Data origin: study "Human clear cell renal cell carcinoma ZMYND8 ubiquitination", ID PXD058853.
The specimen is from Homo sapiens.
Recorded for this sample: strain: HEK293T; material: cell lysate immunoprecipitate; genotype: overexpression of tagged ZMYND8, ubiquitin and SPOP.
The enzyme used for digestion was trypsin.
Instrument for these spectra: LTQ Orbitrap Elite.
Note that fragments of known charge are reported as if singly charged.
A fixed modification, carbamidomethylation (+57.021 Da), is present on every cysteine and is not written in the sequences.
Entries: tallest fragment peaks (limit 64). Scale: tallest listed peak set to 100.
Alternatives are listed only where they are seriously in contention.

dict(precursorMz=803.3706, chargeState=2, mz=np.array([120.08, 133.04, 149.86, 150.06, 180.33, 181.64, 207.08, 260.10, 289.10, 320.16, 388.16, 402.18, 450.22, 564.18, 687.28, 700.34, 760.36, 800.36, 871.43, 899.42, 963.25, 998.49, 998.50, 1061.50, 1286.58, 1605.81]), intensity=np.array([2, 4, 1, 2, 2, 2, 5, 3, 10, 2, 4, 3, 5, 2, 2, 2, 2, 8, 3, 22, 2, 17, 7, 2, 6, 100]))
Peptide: HTFGEDLVVCQIGM
Match confidence: 99%
Mods: only the fixed ones
Molecular formula: C69H108N18O22S2
Mass error: -3.8 ppm
Backbone bonds with an ion: 7 of 13
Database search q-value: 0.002
Protein's organism: Homo sapiens
Neutral mass: 1604.727 Da
Peptide ends: one end was not made by the enzyme
Assigned peaks: 120.08 imm(F); 133.04 imm(C(cam)); 150.06 y1; 207.08 y2; 320.16 y3; 388.16 internal VCQ; 402.18 internal CQI; 450.22 b8++; 687.28 b6; 700.34 b12++; 800.36 b7; 871.43 a8; 899.42 b8; 998.49 b9; 1286.58 b11